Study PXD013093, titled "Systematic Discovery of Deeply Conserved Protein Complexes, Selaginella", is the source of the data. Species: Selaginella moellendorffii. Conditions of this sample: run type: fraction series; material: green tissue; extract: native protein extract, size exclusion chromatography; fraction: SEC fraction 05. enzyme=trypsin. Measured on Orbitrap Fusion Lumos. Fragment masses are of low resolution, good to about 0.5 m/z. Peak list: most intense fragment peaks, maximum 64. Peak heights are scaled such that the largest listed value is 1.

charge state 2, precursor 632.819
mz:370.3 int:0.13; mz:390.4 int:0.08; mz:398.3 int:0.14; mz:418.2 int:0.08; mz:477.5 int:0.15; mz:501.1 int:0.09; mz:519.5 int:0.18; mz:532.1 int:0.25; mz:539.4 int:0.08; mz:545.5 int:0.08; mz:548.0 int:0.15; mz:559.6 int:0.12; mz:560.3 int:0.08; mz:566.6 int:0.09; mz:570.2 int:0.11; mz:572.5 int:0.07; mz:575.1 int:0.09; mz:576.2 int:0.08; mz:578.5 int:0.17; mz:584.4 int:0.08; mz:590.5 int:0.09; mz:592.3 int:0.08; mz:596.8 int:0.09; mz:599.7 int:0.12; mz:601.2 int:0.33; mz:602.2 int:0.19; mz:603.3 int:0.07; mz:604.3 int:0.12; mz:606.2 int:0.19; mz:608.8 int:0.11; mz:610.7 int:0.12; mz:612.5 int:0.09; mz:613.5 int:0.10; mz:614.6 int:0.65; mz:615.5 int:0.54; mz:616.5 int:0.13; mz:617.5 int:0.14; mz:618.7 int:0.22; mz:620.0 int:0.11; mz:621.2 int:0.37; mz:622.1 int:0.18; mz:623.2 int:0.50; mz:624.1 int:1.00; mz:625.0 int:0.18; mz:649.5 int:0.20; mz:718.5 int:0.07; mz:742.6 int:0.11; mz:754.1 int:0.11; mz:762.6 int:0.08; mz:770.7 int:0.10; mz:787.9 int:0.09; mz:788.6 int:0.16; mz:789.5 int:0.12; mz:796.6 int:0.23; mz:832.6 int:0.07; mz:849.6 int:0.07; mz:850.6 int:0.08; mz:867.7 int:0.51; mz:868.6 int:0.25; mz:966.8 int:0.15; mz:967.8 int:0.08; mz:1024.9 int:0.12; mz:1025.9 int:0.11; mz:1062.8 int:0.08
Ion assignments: 390.4 -> y3, 398.3 -> b5, 477.5 -> y4, 519.5 -> y10++, 548.0 -> y11++, 578.5 -> y5, 624.1 -> precursor-H2O++, 649.5 -> y6, 788.6 -> b9, 796.6 -> y7, 849.6 -> y8-H2O, 867.7 -> y8, 868.6 -> y8 13C, 966.8 -> y9, 967.8 -> y9 13C
Best match: GLGAVAM(ox)ATSSQR
Match confidence: very high
Share of listed intensity explained: 32% | Cleavages seen: 9 of 12 | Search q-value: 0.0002 | Observed mass: 1263.623 Da | Residues the ladder does not order: G1-L2, S11-R13